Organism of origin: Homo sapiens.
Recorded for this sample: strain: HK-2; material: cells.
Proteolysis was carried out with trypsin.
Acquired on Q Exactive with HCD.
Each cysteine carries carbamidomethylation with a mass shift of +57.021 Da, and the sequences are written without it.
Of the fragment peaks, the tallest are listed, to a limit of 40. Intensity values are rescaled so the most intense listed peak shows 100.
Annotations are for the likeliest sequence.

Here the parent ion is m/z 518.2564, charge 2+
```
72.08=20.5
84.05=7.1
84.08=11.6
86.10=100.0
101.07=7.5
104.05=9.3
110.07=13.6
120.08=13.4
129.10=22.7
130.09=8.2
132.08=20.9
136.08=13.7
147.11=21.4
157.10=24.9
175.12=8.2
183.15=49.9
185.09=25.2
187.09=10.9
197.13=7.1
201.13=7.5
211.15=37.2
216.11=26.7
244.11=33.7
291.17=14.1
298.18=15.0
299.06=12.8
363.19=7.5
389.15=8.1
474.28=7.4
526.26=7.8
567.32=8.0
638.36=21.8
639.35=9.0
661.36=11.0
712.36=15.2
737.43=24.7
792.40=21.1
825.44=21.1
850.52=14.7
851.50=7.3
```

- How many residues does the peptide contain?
  It contains 9 residues.

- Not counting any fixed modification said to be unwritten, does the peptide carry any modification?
  The answer is no.

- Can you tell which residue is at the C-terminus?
  Lysine (K)

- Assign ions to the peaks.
  - 147.11: y1 +K
- 291.17: y3 +SG
- 661.36: y6 +EQI
- 792.40: y7 +M
- 244.11: b2 +GW
- 129.10: y1-H2O
- 130.09: y1-NH3
- 216.11: a2
- 389.15: int MEQ
- 84.05: imm(E-H2O)
- 84.08: imm(K-NH3)
- 86.10: imm(L/I)
- 101.07: imm(Q)
- 104.05: imm(M)

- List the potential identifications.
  {"GWMEQISGK": "secure"}